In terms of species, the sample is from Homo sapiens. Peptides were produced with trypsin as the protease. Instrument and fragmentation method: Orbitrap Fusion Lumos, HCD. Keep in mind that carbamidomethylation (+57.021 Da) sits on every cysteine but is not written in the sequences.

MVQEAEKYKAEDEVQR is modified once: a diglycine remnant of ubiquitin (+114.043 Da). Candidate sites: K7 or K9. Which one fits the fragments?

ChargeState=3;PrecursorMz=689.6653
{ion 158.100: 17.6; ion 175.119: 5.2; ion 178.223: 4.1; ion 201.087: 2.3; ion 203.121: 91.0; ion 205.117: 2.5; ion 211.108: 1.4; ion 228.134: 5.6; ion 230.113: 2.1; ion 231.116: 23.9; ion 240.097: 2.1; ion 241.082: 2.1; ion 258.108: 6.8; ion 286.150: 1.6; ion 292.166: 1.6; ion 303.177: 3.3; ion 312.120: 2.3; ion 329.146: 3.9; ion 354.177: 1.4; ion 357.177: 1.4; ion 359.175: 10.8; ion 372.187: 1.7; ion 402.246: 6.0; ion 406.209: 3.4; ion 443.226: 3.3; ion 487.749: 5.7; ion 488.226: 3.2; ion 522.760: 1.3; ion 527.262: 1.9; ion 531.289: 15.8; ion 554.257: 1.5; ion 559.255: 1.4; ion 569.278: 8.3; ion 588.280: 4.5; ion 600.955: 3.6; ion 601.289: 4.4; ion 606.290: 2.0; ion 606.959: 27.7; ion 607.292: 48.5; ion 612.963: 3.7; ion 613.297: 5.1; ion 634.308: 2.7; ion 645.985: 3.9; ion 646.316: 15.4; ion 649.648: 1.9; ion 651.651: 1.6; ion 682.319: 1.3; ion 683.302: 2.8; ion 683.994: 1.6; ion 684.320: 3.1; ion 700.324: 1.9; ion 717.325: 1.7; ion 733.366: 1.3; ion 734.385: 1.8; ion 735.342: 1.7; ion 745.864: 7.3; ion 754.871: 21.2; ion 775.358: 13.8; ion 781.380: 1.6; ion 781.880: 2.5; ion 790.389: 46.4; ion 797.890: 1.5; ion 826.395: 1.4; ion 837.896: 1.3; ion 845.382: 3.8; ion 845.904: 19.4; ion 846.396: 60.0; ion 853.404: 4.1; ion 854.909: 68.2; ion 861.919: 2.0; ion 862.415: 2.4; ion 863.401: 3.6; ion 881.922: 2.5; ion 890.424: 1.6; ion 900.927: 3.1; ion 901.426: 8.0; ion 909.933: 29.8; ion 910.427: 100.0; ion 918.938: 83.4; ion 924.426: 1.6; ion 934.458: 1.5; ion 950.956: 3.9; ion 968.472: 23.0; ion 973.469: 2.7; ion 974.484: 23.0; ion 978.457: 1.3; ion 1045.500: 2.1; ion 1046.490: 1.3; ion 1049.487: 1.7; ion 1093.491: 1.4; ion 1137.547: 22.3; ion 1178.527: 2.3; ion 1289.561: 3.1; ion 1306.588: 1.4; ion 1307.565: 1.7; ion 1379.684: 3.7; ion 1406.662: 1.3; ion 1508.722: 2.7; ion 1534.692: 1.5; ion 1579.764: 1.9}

Putting the modification on K7 matches y9++ at 569.278, y8 at 974.484 and y9 at 1137.547; putting it on K9 does not. Assigned site K7: MVQEAEK[+114.0429]YKAEDEVQR.

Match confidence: 99%
Assigned peaks:
| m/z | ion |
|---|---|
| 175.119 | y1 |
| 303.177 | y2 |
| 402.246 | y3 |
| 531.289 | y4 |
| 646.316 | y5 |
| 775.358 | y6 |
| 846.396 | y7 |
| 974.484 | y8 |
| 487.749 | y8++ |
| 1137.547 | y9 |
| 569.278 | y9++ |
| 1379.684 | y10 |
| 1508.722 | y11 |
| 754.871 | y11++ |
| 1579.764 | y12 |
| 790.389 | y12++ |
| 854.909 | y13++ |
| 918.938 | y14++ |
| 612.963 | y14+++ |
| 968.472 | y15++ |
| 645.985 | y15+++ |
| 231.116 | b2 |
| 359.175 | b3 |
| 559.255 | b5 |
| 1093.491 | b8 |
| 286.150 | y2-NH3 |
| 745.864 | y11-H2O++ |
| 781.380 | y12-H2O++ |
| 781.880 | y12-NH3++ |
| 845.904 | y13-H2O++ |
| 909.933 | y14-H2O++ |
| 910.427 | y14-NH3++ |
| 203.121 | a2 |
| 683.994 | prec-NH3+++ |
| 201.087 | int(EA) |
| 228.134 | int(VQ) |
| 230.113 | int(QE-CO) |
| 240.097 | int(QE-H2O) |
| 258.108 | int(QE) |
| 292.166 | int(YK) |
| 329.146 | int(QEA) |
| 354.177 | int(EK[+114.0429]-H2O) |
| 357.177 | int(VQE) |
| 372.187 | int(EK[+114.0429]) |
| 406.209 | int(K[+114.0429]Y) |
| 443.226 | int(AEK[+114.0429]) |
| 606.290 | int(AEK[+114.0429]Y) |
| 613.297 | y14+++ isotope |